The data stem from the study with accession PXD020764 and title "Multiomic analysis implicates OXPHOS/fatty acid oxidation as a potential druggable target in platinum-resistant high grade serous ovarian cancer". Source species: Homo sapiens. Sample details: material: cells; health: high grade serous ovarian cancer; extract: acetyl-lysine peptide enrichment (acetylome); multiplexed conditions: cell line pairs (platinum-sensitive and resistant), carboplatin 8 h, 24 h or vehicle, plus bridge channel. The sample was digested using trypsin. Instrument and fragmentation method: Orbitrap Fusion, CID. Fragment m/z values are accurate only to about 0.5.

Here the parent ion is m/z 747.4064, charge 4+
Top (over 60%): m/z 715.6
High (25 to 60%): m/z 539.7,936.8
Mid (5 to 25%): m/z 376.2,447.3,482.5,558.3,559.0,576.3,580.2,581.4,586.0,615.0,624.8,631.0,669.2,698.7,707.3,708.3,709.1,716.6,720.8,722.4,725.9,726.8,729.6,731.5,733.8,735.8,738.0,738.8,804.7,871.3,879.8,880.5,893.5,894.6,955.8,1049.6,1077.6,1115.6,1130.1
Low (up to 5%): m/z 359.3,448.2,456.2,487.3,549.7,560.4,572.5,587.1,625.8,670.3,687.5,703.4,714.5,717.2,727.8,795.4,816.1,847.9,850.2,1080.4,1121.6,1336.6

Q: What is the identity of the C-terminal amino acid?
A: The residue is lysine (K).

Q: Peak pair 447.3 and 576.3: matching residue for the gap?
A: Between the peaks lies a gap of 129.0, matching glutamate (E), for which the residue mass is 129.0.

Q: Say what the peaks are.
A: 359.3 (y1-NH3); 376.2 (y1); 447.3 (y2); 448.2 (y2 iso1); 539.7 (b8^2+); 558.3 (y3-H2O or y8^2+); 576.3 (y3); 580.2 (b3); 708.3 (b11^2+); 733.8 (y11-H2O^2+); 816.1 (b13^2+); 936.8 (b15^2+); 955.8 (y15^2+); 1077.6 (b8); 1115.6 (y8)

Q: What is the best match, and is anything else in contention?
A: [+229.1629]-HNVPDDGLPLQSQQLPQSGK[+42.0106]EAK[+229.1629] (confidence 0.99)

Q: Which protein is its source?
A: Tuftelin-interacting protein 11 (TFIP11, Q9UBB9), residues 289 to 311.

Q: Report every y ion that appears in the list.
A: y1, y2, y3, y8 and y15.

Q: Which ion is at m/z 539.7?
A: That peak, m/z 539.7, is b8^2+: the first 8 residues (HNVPDDGL), charge 2+.

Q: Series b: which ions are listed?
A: b3, b8, b11, b13 and b15.